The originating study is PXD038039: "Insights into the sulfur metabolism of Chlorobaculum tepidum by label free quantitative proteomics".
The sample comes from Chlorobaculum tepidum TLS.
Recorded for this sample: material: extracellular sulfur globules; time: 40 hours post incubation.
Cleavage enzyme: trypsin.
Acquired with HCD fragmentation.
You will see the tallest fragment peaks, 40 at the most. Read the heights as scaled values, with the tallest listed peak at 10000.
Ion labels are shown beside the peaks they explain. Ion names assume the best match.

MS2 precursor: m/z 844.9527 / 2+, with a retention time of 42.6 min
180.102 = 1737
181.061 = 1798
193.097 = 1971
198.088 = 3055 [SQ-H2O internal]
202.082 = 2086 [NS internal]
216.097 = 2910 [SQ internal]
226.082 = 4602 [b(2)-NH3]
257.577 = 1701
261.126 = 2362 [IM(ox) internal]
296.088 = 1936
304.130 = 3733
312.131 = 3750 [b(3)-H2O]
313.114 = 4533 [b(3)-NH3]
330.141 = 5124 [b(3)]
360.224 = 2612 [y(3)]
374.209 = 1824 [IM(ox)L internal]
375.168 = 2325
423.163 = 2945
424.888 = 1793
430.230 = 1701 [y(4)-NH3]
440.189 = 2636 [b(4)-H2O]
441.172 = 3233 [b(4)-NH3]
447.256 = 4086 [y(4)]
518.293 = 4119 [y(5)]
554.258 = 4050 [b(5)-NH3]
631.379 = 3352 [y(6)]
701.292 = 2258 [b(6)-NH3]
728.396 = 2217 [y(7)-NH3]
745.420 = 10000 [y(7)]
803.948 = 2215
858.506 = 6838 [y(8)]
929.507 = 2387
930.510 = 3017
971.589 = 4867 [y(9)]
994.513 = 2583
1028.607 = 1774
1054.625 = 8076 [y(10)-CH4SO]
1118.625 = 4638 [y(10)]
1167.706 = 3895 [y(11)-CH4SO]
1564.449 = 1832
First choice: QNSQIM(ox)LINLASNVK
ID confidence: firm, 99%
Competing matches: none found
Modifications: oxidation on M6
Elemental formula: C71H125N21O24S
Calculated monoisotopic mass: 1687.8927 Da
Precursor mass error: -1.1 ppm
Bonds covered: 9 of 14
Organism: Chlorobaculum tepidum